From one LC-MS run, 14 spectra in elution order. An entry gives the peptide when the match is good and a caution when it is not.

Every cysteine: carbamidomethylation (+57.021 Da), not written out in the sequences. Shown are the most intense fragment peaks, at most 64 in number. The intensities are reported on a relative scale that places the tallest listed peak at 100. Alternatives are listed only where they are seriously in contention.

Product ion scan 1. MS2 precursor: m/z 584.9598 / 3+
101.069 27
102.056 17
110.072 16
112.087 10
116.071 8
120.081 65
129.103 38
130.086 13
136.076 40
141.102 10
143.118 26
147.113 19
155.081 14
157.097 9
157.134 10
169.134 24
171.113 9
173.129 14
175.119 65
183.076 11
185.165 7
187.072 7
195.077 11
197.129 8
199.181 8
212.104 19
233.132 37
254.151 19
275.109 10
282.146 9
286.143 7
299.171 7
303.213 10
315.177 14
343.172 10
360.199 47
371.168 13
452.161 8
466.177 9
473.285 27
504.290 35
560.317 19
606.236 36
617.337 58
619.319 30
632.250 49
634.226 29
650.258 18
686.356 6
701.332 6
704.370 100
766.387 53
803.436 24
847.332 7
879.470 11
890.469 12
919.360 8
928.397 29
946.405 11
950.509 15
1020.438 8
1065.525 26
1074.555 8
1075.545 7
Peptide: M(ox)LQEAVDALFDNSKR (confidence 99%)
Error: +3.6 ppm | Precursor neutral mass: 1751.858 Da
Ions assigned: [(175.119, "y1 +R"), (303.213, "y2 +K"), (504.290, "y4 +NS"), (619.319, "y5 +D"), (766.387, "y6 +F"), (879.470, "y7 +L"), (950.509, "y8 +A"), (197.129, "b2-CH4SO"), (233.132, "a2"), (102.056, "imm. E"), (112.087, "imm. R-NH3"), (120.081, "imm. F")]

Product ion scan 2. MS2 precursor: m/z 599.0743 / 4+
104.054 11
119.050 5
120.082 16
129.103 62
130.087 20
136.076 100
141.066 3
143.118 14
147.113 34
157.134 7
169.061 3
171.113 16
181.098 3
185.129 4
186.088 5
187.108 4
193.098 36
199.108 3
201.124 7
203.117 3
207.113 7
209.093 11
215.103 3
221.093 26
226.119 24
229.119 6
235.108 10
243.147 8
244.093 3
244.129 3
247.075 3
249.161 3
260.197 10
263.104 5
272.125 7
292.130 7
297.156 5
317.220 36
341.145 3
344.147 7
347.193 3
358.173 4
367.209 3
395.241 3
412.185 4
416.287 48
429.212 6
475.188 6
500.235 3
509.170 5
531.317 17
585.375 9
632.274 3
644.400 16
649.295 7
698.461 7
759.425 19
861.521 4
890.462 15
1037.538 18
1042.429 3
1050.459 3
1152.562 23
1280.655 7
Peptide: ALEEPIRQIAENAGVDGAVIAEK (confidence 60%)
Precursor neutral mass: 2392.268 Da
Ions assigned: [(147.113, "y1 +K"), (347.193, "y3 +AE"), (185.129, "b2 +AL"), (129.103, "y1-H2O"), (130.087, "y1-NH3"), (157.134, "a2")]

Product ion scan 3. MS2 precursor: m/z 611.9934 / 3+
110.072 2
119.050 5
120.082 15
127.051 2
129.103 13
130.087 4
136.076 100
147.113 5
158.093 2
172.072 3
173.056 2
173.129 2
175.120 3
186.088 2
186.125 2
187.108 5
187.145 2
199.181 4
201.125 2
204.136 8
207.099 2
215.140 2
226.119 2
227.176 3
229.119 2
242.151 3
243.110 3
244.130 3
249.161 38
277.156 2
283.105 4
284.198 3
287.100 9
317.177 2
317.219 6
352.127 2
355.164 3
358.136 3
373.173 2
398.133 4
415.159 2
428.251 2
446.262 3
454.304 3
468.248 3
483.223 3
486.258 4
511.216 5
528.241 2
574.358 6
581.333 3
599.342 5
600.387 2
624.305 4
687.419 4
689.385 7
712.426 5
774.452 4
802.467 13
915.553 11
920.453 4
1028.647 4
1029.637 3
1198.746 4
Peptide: unknown
Precursor neutral mass: 1832.958 Da
Seems to contain ions of: YIDGNAGLLILDKELGK (3+, m/z 611.35): y1 147.113, y2 204.136, b2 277.156, y3 317.219, y4 446.262, y5 574.358, y6 689.385, y7 802.467, y8 915.553, y11 1198.746

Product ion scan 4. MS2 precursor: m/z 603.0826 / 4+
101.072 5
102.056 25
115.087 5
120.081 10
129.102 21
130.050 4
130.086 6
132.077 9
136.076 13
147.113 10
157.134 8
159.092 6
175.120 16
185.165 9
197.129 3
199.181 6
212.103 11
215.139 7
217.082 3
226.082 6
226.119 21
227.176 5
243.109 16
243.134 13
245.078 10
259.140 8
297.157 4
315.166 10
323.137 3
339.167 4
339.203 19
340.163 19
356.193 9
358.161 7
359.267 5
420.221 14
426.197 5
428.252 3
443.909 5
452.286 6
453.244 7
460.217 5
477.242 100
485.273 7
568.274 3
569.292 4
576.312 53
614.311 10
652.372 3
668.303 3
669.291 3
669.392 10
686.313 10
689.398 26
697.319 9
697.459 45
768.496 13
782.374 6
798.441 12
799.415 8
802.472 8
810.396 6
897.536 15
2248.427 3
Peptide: ALKDAGLEPNQIDEILLVGGSTR (confidence 90%)
Error: +4.2 ppm | Precursor neutral mass: 2408.301 Da
Ions assigned: [(175.120, "y1 +R"), (420.221, "y4 +GST"), (477.242, "y5 +G"), (576.312, "y6 +V"), (689.398, "y7 +L"), (802.472, "y8 +L"), (428.252, "b4"), (669.392, "b7 +AGL"), (798.441, "b8 +E"), (259.140, "y2-NH3"), (460.217, "y5-NH3"), (652.372, "b7-NH3"), (157.134, "a2"), (315.166, "KDA internal"), (340.163, "PNQ internal"), (358.161, "IDE internal"), (453.244, "PNQI internal"), (568.274, "PNQID internal"), (697.319, "PNQIDE internal"), (101.072, "imm. Q"), (102.056, "imm. E")]
Apparently also in the isolation window: NQLNSEILEAPQLLVK (3+, m/z 603.68): y1 147.113, b2 243.109, b3 356.193, y3 359.267, b6 686.313, y6 697.459, y7 768.496

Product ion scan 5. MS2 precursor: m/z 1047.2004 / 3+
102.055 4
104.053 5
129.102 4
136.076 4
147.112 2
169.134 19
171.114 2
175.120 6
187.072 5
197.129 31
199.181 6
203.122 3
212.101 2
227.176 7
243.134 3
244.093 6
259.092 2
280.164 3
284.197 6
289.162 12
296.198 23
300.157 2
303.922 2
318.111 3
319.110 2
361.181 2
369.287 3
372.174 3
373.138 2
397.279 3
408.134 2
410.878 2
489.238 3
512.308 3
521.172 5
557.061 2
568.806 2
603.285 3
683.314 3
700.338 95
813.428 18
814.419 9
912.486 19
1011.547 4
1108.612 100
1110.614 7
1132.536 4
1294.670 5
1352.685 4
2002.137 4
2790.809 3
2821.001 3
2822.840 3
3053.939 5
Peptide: IIGIDLGTTNSCVAIMEGGEPVVIPNAEGGR (confidence 90%)
Error: +3.3 ppm | Precursor neutral mass: 3138.579 Da
Ions assigned: [(175.120, "y1 +R"), (289.162, "y3 +GG"), (489.238, "y5 +AE"), (603.285, "y6 +N"), (700.338, "y7 +P"), (813.428, "y8 +I"), (912.486, "y9 +V"), (1011.547, "y10 +V"), (1108.612, "y11 +P"), (1294.670, "y13 +GE"), (227.176, "b2 +II"), (284.197, "b3 +G"), (397.279, "b4 +I"), (512.308, "b5 +D"), (683.314, "y7-NH3"), (199.181, "a2"), (369.287, "a4"), (169.134, "PV-CO internal"), (171.114, "IG internal"), (187.072, "EG internal"), (197.129, "PV internal"), (212.101, "PN internal"), (244.093, "EGG internal"), (296.198, "PVV internal"), (318.111, "MEG internal"), (373.138, "EGGE internal"), (102.055, "imm. E"), (104.053, "imm. M")]

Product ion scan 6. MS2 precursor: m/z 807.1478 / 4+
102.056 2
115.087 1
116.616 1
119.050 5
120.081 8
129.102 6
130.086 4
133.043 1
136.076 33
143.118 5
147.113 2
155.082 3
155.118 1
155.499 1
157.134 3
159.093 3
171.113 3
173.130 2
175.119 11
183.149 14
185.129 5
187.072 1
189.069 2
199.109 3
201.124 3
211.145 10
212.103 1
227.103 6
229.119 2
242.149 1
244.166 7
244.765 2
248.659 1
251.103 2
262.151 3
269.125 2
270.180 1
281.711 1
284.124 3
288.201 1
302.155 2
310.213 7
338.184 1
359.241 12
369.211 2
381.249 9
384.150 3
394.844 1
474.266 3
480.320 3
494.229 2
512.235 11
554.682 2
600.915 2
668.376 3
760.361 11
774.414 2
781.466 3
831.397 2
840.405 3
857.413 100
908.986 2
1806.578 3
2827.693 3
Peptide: MGIPIVAVVDTNCNPEGIDYPIPGNDDAIR (confidence 90%)
Error: +4.3 ppm | Precursor neutral mass: 3224.562 Da
Ions assigned: [(175.119, "y1 +R"), (288.201, "y2 +I"), (359.241, "y3 +A"), (474.266, "y4 +D"), (760.361, "y7 +GND"), (857.413, "y8 +P"), (189.069, "b2 +MG"), (302.155, "b3 +I"), (781.466, "b8"), (143.118, "GI-CO internal"), (155.082, "PG internal"), (157.134, "AI-CO internal"), (171.113, "GI internal"), (183.149, "IP-CO internal"), (185.129, "AI internal"), (187.072, "EG internal"), (199.109, "PE-CO internal"), (201.124, "ID-CO internal"), (211.145, "IP internal"), (212.103, "NP internal"), (227.103, "PE internal"), (229.119, "ID internal"), (269.125, "PGN internal"), (270.180, "VAV internal"), (284.124, "PEG internal"), (310.213, "PIV internal"), (381.249, "GIPI internal"), (384.150, "PGND internal"), (480.320, "PIVAV internal"), (512.235, "PEGID internal"), (102.056, "imm. E"), (133.043, "imm. C(cam)"), (136.076, "imm. Y")]

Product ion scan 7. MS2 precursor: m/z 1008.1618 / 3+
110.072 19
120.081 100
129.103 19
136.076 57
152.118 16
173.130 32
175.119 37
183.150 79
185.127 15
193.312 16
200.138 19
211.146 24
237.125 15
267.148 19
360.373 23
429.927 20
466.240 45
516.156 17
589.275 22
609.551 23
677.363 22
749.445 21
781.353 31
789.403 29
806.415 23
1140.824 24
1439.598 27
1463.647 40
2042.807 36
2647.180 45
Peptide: KWINTYPIVSIEDPLDQNDWEGYAR (confidence 60%)
Precursor neutral mass: 3021.464 Da
Ions assigned: [(175.119, "y1 +R"), (466.240, "y4 +GYA"), (781.353, "y6 +WE"), (1463.647, "y12"), (806.415, "b6"), (789.403, "b6-NH3"), (136.076, "imm. Y")]

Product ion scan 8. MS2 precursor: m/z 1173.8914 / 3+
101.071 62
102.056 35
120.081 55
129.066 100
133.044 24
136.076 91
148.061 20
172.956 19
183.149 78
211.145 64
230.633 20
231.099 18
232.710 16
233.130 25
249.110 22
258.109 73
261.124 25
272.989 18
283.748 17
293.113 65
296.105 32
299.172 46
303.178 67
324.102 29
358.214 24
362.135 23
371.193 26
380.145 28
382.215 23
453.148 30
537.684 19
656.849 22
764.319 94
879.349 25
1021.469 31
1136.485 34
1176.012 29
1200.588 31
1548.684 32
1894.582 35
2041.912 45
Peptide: GAELQGICYEPLFPYFANLTVKEDGSSDDAGR (confidence 90%)
Error: +6.3 ppm | Precursor neutral mass: 3518.652 Da
Ions assigned: [(303.178, "y3 +AGR"), (764.319, "y8"), (879.349, "y9 +D"), (1136.485, "y11 +KE"), (1021.469, "y19++"), (129.066, "b2 +GA"), (258.109, "b3 +E"), (371.193, "b4 +L"), (101.071, "a2"), (183.149, "PL-CO internal"), (211.145, "PL internal"), (233.130, "PY-CO internal"), (261.124, "PY internal"), (293.113, "YE internal"), (296.105, "CY-CO internal"), (299.172, "LQG internal"), (324.102, "CY internal"), (358.214, "PLF internal"), (453.148, "CYE internal"), (102.056, "imm. E"), (120.081, "imm. F"), (133.044, "imm. C(cam)"), (136.076, "imm. Y")]

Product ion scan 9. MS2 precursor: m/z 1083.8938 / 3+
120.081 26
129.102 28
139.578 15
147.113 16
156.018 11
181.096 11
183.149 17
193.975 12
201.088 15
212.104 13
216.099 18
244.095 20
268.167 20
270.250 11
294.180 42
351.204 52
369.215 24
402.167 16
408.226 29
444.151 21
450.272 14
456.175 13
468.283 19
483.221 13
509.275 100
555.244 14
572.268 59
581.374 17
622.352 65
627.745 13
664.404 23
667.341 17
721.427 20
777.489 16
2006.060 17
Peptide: ASAENVLPLGTVLTLAATGSEMNCGAVITNFK (confidence 60%)
Precursor neutral mass: 3248.660 Da
Ions assigned: [(147.113, "y1 +K"), (294.180, "y2 +F"), (408.226, "y3 +N"), (509.275, "y4 +T"), (622.352, "y5 +I"), (721.427, "y6 +V"), (572.268, "b6"), (129.102, "y1-H2O"), (212.104, "b3-H2O"), (456.175, "b5-NH3"), (555.244, "b6-NH3"), (667.341, "b7-H2O"), (201.088, "AE internal"), (216.099, "TN internal"), (244.095, "EN internal"), (268.167, "PLG internal"), (369.215, "PLGT internal"), (402.167, "SAEN internal"), (468.283, "PLGTV internal"), (120.081, "imm. F")]

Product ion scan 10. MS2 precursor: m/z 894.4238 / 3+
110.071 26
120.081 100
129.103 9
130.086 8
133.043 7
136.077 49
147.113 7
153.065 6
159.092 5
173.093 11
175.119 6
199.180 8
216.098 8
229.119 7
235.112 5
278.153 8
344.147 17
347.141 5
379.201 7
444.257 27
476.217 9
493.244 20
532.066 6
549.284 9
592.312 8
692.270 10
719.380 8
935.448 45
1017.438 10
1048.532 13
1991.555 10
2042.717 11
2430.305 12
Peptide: FDYEHPVEECTLILDDIVNTMK (confidence 90%)
Error: +3.5 ppm | Precursor neutral mass: 2680.250 Da
Ions assigned: [(147.113, "y1 +K"), (278.153, "y2 +M"), (379.201, "y3 +T"), (493.244, "y4 +N"), (592.312, "y5 +V"), (935.448, "y8 +DDI"), (1048.532, "y9 +L"), (692.270, "b5"), (1017.438, "b8 +PVE"), (129.103, "y1-H2O"), (130.086, "y1-NH3"), (476.217, "y4-NH3"), (216.098, "NT internal"), (229.119, "VE internal"), (344.147, "LDD internal"), (347.141, "NTM internal"), (110.071, "imm. H"), (120.081, "imm. F"), (133.043, "imm. C(cam)"), (136.077, "imm. Y")]

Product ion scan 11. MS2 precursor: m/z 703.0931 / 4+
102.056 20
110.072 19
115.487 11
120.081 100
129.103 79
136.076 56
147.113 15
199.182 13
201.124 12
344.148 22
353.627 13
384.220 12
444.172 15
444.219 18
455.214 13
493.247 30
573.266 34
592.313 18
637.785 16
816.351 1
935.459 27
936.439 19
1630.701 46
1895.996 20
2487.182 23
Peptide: KFDYEHPVEECTLILDDIVNTMK (confidence 90%)
Error: +2.9 ppm | Precursor neutral mass: 2808.343 Da
Ions assigned: [(147.113, "y1 +K"), (493.247, "y4 +NTM"), (592.313, "y5 +V"), (935.459, "y8 +DDI"), (573.266, "b9++"), (637.785, "b10++ +E"), (129.103, "y1-H2O"), (1630.701, "b13-H2O"), (816.351, "b13-NH3++"), (344.148, "LDD internal"), (455.214, "PVEE internal"), (102.056, "imm. E"), (110.072, "imm. H"), (120.081, "imm. F"), (136.076, "imm. Y")]

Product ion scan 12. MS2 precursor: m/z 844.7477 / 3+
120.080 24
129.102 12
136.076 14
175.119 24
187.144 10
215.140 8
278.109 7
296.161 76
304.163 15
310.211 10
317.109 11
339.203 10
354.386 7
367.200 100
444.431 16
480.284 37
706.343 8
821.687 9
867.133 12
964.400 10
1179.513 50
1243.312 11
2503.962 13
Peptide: (pyro)-QALALLTISDNMVTNEETTAEER (confidence 90%)
Error: +6.0 ppm | Precursor neutral mass: 2531.221 Da
Ions assigned: [(175.119, "y1 +R"), (304.163, "y2 +E"), (706.343, "y6"), (1179.513, "y10"), (296.161, "b3 +(pyro)-QAL"), (367.200, "b4 +A"), (480.284, "b5 +L"), (339.203, "a4"), (187.144, "LT-CO internal"), (215.140, "LT internal"), (317.109, "SDN internal")]

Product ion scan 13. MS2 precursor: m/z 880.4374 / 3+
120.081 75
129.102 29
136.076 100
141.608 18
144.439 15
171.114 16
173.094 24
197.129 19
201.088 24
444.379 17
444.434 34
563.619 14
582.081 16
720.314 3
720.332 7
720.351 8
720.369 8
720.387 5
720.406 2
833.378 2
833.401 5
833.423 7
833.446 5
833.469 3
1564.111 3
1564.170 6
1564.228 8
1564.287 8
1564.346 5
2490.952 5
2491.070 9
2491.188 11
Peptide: AEVTDVANAIFDGTSAIMLSGETAAGK (confidence 60%)
Precursor neutral mass: 2638.290 Da
Ions assigned: [(720.351, "y8"), (833.446, "y9 +L"), (201.088, "b2 +AE"), (129.102, "y1-H2O"), (173.094, "a2"), (120.081, "imm. F")]

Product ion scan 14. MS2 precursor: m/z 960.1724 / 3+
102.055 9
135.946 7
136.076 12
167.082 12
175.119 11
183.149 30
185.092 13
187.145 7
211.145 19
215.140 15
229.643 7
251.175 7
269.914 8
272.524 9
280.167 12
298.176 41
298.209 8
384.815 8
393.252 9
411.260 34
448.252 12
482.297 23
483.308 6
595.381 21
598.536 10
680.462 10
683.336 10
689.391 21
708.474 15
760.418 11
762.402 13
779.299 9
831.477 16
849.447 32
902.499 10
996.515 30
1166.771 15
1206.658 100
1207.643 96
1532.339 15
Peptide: IPSIIAILDYDENNTPIFSSNITATR (confidence 90%)
Error: +6.7 ppm | Precursor neutral mass: 2877.495 Da
Ions assigned: [(175.119, "y1 +R"), (448.252, "y4 +TAT"), (762.402, "y7 +SNI"), (849.447, "y8 +S"), (996.515, "y9 +F"), (1206.658, "y11 +PI"), (211.145, "b2 +IP"), (298.176, "b3 +S"), (411.260, "b4 +I"), (595.381, "b6 +IA"), (708.474, "b7 +I"), (280.167, "b3-H2O"), (393.252, "b4-H2O"), (183.149, "a2"), (167.082, "PS-H2O internal"), (185.092, "PS internal"), (187.145, "IT-CO internal"), (215.140, "IT internal"), (482.297, "PSIIA internal"), (102.055, "imm. E"), (136.076, "imm. Y")]

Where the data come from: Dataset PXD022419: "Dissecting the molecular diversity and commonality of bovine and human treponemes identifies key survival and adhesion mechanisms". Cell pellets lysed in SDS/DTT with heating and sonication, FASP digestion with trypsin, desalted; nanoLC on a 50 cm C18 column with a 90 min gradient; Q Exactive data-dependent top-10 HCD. Conditions of this sample: material: cell pellet. Peptides were generated by digestion with trypsin. Measurements were performed with Q Exactive as the instrument.